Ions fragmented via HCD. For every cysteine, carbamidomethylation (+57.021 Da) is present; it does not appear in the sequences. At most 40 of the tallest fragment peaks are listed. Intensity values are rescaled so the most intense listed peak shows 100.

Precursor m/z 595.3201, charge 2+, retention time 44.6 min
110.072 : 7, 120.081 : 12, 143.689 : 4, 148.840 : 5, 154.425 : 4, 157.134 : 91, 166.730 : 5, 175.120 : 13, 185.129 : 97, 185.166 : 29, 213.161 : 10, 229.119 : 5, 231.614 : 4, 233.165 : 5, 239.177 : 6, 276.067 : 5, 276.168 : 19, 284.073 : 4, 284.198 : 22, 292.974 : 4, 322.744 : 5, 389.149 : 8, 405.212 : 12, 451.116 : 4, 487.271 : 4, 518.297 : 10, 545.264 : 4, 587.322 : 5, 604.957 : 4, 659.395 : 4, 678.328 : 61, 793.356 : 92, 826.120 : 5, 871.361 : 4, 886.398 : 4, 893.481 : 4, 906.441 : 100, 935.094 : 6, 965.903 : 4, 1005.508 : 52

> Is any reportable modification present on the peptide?
No.

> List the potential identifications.
  ALVLDCLETR (0.99)

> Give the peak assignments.
175.12 -> y1; 276.17 -> y2; 405.21 -> y3; 518.30 -> y4; 678.33 -> y5; 793.36 -> y6; 906.44 -> y7; 1005.51 -> y8; 185.13 -> b2; 284.20 -> b3; 157.13 -> a2; 185.17 -> int. LV-28; 213.16 -> int. LV; 229.12 -> int. LD; 276.07 -> int. DC; 389.15 -> int. LDC

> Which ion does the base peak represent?
m/z: 906.441 | Ion: y7 | Description: the last 7 residues (LDCLETR), charge 1+

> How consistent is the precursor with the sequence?
Calculation gives m/z 595.3159, hence an error of +7.0 ppm.

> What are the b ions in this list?
b2 and b3.

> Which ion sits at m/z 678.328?
Peak m/z 678.328 -> y5: the last 5 residues (CLETR), charge 1+.